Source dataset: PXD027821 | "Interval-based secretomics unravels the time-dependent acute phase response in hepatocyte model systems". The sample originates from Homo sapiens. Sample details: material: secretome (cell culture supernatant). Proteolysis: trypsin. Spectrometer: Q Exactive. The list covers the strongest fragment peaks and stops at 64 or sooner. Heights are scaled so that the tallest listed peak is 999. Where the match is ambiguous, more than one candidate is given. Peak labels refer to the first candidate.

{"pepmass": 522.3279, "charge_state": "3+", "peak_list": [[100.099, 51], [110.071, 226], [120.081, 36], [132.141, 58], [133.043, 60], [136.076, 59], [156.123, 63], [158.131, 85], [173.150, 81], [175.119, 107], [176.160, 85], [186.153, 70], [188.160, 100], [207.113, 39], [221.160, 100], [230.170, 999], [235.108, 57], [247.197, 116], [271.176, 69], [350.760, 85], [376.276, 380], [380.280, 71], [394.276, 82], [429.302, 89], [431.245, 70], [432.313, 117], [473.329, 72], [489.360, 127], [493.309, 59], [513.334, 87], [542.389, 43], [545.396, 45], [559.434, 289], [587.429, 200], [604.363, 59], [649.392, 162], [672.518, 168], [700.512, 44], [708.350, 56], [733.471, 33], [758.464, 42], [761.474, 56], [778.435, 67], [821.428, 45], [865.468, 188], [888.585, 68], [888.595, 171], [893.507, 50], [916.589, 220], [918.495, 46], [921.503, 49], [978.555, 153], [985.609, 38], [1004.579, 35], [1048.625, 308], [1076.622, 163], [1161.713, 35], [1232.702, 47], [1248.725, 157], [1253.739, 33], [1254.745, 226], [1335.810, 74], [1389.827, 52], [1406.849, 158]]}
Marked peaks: Imm-C(cam) at 133.043, intact tag at 230.170, b2 2+ at 350.760, y1 at 376.276, b3 2+ at 394.276, y2 at 489.360, a1 at 559.434, b1 at 587.429, y3 at 649.392, a2 at 672.518, b2 at 700.512, y4 at 778.435, y5 at 865.468, a4 at 888.595, b4 at 916.589, y6 at 978.555, a5 at 1048.625, b5 at 1076.622
Sequences that fit:
1) [TMT6plex]-K[TMT6plex]LSEC[Carbamidomethyl]LK[TMT6plex] - 99%
Modifications: a TMT 6/10/11-plex tag on the N-terminus, a TMT 6/10/11-plex tag on K1, carbamidomethylation on C5 and a TMT 6/10/11-plex tag on K7
Elemental formula: C61[13C]12H128N13[15N]3O18S
Theoretical neutral mass: 1563.9627 Da
Error: -0.5 ppm
Matched intensity: 53%
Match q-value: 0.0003
Residues whose order the peaks leave open: none